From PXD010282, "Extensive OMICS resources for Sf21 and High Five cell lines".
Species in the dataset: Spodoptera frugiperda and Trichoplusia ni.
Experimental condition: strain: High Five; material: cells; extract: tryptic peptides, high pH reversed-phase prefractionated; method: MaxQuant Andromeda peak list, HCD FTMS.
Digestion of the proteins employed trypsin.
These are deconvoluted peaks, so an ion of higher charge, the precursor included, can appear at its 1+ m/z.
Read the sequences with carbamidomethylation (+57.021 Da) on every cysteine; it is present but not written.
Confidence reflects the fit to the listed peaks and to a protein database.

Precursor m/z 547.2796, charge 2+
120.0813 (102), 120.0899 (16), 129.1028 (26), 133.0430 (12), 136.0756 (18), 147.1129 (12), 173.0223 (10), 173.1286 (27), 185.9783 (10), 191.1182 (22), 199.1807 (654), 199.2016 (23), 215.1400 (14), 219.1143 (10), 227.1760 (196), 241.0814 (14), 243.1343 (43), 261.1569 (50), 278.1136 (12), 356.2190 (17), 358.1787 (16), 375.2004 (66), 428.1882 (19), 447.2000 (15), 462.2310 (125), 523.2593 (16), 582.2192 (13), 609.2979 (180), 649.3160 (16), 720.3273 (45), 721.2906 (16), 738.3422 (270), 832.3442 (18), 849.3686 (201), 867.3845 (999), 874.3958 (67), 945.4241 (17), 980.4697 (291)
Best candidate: IIEEFSNNK
Chance of being right: 0.99
PTMs: none
Molecular formula: C48H76N12O17
Theoretical neutral mass: 1092.5451 Da
Error: -0.4 ppm
Matched intensity: 89%
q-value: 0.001
Source protein: CCA tRNA nucleotidyltransferase 1, mitochondrial-like (LOC113506729, A0A7E5WYV7)
Location: 450-458
Species: Trichoplusia ni
Peptide ends: one end was not made by the enzyme
Residues the ladder does not order: none
Peak labels: 120.0813 Imm-F, 129.1028 y1-H2O, 147.1129 y1, 199.1807 a2, 215.1400 IE-CO internal, 227.1760 b2, 243.1343 IE internal, 261.1569 y2, 356.2190 b3, 375.2004 y3, 462.2310 y4, 609.2979 y5, 720.3273 y6-H2O, 738.3422 y6, 849.3686 y7-H2O, 867.3845 y7, 980.4697 y8